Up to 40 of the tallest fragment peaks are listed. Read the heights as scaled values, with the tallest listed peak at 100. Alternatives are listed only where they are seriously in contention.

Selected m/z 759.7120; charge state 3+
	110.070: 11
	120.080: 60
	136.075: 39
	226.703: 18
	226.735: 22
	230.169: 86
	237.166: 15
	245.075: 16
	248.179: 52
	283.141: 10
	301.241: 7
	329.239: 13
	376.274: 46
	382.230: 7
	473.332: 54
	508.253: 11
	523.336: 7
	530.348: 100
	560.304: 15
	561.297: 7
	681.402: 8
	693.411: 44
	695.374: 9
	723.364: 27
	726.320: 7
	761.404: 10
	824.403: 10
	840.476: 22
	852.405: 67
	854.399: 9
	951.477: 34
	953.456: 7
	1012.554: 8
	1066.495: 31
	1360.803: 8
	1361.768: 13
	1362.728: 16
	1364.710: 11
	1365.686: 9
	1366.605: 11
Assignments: y1 = 376.274, y2 = 473.332, y2 2+ = 237.166, y3 = 530.348, y4 = 693.411, y5 = 840.476, b3 = 560.304, b4 = 723.364, b5 = 852.405, b6 = 951.477, b7 = 1066.495, b11 = 1366.605, a4 = 695.374, a5 = 824.403, DE internal = 245.075, imm(F) = 120.080, imm(Y) = 136.075, tag ion = 230.169
Top candidate: (+229.16)-GWSYEVDEGGGAFYGPK(+229.16)
Match confidence: 99%
Mods: a TMT 6/10/11-plex tag on the N-terminus and a TMT 6/10/11-plex tag on K17 | Formula: C100[13C]8H151N21[15N]2O31 | Mass error: -0.6 ppm | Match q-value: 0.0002 | Order not fixed by the main ion series: G1-S3, E8-G11

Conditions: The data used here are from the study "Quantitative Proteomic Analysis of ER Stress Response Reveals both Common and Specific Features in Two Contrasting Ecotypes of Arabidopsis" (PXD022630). Sampled organism(s): Arabidopsis thaliana. The sample: material: whole seedlings. The enzyme used for digestion was trypsin. Instrument and fragmentation method: Q Exactive, HCD.